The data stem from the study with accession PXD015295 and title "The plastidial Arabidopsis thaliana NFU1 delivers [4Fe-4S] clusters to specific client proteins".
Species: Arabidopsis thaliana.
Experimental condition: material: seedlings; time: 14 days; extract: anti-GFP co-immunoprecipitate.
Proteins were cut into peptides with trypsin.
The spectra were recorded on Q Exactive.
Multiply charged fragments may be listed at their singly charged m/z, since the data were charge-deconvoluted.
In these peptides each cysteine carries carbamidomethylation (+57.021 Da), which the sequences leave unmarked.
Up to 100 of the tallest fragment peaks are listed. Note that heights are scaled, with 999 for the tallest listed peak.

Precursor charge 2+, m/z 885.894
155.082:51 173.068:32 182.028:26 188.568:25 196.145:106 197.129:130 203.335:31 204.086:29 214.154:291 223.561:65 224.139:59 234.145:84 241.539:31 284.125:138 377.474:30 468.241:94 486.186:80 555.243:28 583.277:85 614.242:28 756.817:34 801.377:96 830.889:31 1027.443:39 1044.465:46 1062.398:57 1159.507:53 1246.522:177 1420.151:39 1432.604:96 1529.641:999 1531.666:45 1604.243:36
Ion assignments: 155.082 PG internal, 214.154 a2, 224.139 b2-H2O, 234.145 y2, 284.125 PGE internal, 468.241 y4, 486.186 PGESD internal, 583.277 y5, 614.242 PGESDQ internal, 756.817 y14-NH3^2, 801.377 y7, 1027.443 y9-NH3, 1044.465 y9, 1246.522 y11, 1432.604 y13, 1529.641 y14
Leading candidate: QLPGESDQDFADFSSK - 0.99
Modified residues: none
Theoretical neutral mass: 1769.7744 Da
Explained intensity: 75%
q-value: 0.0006
Precursor neutral mass: 1769.773 Da
Order not shown by the fragments: Q1-L2, G4-E5, S6-D7, Q8-D9, F10-A11, F13-S14, S15-K16